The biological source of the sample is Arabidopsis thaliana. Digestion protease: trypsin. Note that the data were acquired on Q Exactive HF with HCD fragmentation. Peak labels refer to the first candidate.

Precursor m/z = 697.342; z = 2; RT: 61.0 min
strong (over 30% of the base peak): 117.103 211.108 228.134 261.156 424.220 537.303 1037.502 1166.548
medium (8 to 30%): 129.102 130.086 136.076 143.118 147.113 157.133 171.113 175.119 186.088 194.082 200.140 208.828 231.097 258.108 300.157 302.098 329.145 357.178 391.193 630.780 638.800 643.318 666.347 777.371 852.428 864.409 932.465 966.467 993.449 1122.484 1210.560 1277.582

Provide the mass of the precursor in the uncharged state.
The calculation (m/z − 1.00728) × 2 returns 1392.669 Da.

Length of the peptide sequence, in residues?
Peptide length = 11 residues.

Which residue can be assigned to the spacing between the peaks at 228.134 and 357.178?
A residue mass of 129.043, that of glutamate (E), matches the observed gap of 129.044.

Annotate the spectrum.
{"y1-H2O+": 129.102, "y1-NH3+": 130.086, "imm(Y)": 136.076, "y1+": 147.113, "internal AN": 186.088, "a2+": 200.140, "b2-NH3+": 211.108, "b2+": 228.134, "internal QE": 258.108, "y2+": 261.156, "internal QEA": 329.145, "b3+": 357.178, "y3+": 424.220, "y4+": 537.303, "y10-H2O++": 638.800, "y5+": 666.347, "y6+": 852.428, "y7+": 966.467, "y8+": 1037.502, "y9+": 1166.548, "y10-NH3+": 1277.582}

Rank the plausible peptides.
* VQEANWELYNK, 0.99

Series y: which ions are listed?
y1, y2, y3, y4, y5, y6, y7, y8 and y9.

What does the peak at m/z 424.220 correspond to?
The peak at m/z 424.220 comes from y3+, that is, the last 3 residues (YNK), charge 1+.

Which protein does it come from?
Flotillin-like protein 1 (FLOT1, Q501E6), residues 310 to 320; number of other genes with the same peptide: 5.

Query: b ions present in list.
b2 and b3.